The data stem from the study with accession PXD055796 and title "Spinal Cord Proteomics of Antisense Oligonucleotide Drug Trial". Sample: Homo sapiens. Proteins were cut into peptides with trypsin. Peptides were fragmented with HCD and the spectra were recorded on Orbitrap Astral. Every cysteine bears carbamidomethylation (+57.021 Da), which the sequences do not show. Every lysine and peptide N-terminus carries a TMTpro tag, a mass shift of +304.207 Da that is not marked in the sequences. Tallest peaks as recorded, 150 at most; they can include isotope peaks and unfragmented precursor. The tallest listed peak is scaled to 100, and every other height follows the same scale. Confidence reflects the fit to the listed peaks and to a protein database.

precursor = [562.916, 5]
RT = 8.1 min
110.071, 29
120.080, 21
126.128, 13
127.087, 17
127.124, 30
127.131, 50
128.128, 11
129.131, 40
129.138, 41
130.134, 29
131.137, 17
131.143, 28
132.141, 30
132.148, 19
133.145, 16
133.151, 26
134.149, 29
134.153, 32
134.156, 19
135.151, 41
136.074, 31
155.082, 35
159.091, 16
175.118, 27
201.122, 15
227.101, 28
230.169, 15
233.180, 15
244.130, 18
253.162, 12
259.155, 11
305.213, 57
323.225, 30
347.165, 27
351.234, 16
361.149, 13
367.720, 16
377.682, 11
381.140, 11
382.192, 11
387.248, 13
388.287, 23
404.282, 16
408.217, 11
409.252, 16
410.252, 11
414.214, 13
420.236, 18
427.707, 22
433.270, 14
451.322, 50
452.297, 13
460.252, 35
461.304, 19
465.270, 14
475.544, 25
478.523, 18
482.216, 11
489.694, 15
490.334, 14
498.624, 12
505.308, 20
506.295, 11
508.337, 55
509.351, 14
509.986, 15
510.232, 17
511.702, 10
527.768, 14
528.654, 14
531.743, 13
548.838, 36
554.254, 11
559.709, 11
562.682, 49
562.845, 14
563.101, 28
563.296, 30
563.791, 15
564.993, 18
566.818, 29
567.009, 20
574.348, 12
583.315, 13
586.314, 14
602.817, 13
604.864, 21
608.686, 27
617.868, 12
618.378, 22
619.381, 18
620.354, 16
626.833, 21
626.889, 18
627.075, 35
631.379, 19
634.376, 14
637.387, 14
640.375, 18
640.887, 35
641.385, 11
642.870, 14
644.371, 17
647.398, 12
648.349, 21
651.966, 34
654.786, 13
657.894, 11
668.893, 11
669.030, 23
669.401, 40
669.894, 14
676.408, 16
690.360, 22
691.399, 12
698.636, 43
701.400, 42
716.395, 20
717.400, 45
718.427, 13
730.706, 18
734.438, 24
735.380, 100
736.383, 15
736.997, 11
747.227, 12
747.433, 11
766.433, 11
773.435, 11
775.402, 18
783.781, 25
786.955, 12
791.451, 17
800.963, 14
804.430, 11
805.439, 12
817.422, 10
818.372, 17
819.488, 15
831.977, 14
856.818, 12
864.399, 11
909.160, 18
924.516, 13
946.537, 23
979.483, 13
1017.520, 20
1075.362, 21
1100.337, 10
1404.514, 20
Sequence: VESDLKGPEVDIEGPEGK
How sure: 0.99
Modified residues: only the fixed ones
Monoisotopic mass: 2809.5531 Da
Intensity explained: 33%
Bonds covered: 11 of 17
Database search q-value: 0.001
Protein match: Neuroblast differentiation-associated protein AHNAK (AHNAK, Q09666)
Location: 4484-4501
Measured neutral mass: 2809.544 Da
Order not shown by the fragments: E2-S3, L5-K6, P8-V10, D11-E13
Fragment matches: reporter at 126.128, reporter at 127.124, reporter at 127.131, reporter at 128.128, reporter at 129.131, reporter at 129.138, reporter at 130.134, reporter at 131.137, reporter at 131.143, reporter at 132.141, reporter at 132.148, reporter at 133.145, reporter at 133.151, reporter at 134.149, reporter at 134.153, reporter at 134.156, reporter at 135.151, cleaved tag at 305.213, y4^2 at 367.720, b1 at 404.282, y1 at 451.322, y2 at 508.337, b3 at 620.354, y3 at 637.387, b6^2 at 640.887, b6^2+i at 641.385, b7^2 at 669.401, y4-NH3 at 717.400, y4 at 734.438, b4 at 735.380, b4+i at 736.383, y5-H2O at 773.435, y5 at 791.451, b10^2 at 831.977